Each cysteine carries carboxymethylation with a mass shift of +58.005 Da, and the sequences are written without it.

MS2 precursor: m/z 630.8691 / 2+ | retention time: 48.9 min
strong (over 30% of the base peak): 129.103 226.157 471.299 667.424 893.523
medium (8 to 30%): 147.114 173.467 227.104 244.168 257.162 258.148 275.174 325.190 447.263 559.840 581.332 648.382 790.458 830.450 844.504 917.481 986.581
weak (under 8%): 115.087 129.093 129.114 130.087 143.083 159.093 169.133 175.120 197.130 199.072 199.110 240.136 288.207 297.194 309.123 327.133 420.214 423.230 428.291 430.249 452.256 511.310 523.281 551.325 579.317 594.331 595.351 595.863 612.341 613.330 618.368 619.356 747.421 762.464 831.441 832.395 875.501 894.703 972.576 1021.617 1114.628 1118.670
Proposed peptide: AAPKPEPVPVQK (firm, 99%)
Formula: C58H97N15O16 | Theoretical neutral mass: 1259.7238 Da | Cleavages seen: 8 of 11 | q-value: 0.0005 | Protein: PDZ and LIM domain protein 5 (PDLIM5, Q96HC4) | Protein positions: 86-97 | Precursor neutral mass: 1259.724 Da | Cleavage: one end was not made by the enzyme
Fragment annotation: 893.523 (y8); 226.157 (internal PK); 471.299 (y4); 129.103 (y1-H2O); 667.424 (y6); 559.840 (y10²⁺); 790.458 (b8); 648.382 (internal PKPEPV); 447.263 (y8²⁺); 258.148 (y2-NH3); 325.190 (internal PVQ); 147.114 (y1); 257.162 (y2-H2O); 275.174 (y2); 227.104 (internal PE); 986.581 (b10); 197.130 (internal PV); 1021.617 (y9); 199.110 (internal PE-CO); 551.325 (y10-NH3²⁺); 423.230 (internal PEPV); 594.331 (b6); 595.351 (y11²⁺); 1118.670 (y10); 240.136 (b3); 452.256 (internal PKPE); 115.087 (a2); 143.083 (b2); 619.356 (internal PEPVPV); 297.194 (internal APK); 130.087 (y1-NH3); 1114.628 (b11); 511.310 (y9²⁺); 762.464 (a8); 875.501 (y8-H2O)

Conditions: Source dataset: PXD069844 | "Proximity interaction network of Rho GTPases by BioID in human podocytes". The sample material stems from Homo sapiens. Doxycycline-induced BirA-Rho GTPase, 50 uM biotin 16 h, RIPA lysis, streptavidin pulldown, gel stacking band, trypsin digestion, nanoLC 3 h gradient, Orbitrap Fusion HCD, Mascot search. The protease used was trypsin. The mass spectrometer was Orbitrap Fusion.